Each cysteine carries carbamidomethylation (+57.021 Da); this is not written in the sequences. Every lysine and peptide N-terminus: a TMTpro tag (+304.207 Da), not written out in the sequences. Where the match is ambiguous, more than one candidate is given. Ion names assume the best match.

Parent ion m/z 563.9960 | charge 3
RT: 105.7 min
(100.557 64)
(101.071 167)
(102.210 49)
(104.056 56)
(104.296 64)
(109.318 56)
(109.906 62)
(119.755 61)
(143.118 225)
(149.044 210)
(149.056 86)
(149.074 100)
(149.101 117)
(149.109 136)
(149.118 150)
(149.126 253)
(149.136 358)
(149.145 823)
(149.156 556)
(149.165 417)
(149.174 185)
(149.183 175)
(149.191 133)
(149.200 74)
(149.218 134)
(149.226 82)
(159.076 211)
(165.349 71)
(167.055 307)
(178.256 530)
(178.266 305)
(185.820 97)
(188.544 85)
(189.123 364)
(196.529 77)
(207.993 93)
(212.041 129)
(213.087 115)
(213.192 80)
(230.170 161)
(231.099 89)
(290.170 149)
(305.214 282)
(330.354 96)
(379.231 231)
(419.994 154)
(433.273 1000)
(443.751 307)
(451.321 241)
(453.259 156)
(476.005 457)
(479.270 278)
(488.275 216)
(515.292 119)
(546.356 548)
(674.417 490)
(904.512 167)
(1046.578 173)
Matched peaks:
433.273	b1
546.356	b2
674.417	b3
189.123	y2
305.214	tag ion
1046.578	b7
904.512	b5
101.071	imm Q
290.170	y3
Likeliest peptide: QIQTEAAQLLTGL (99%)
Modified residues: only the fixed ones
Molecular formula: C68[13C]7H129N17[15N]2O24
Calculated mass: 1688.9633 Da
Intensity explained: 27%
Source protein: Regulator of microtubule dynamics protein 1 (Rmdn1, Q9DCV4)
Order taken from the database: T4-E5, Q8-L10, G12-L13

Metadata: The sample was taken from Mus musculus. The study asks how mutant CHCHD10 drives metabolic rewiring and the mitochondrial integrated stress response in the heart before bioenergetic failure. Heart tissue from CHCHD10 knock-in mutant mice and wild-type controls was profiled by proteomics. Experimental condition: material: heart. Digestion was done with trypsin. Fragmentation: HCD; instrument: Orbitrap Fusion Lumos.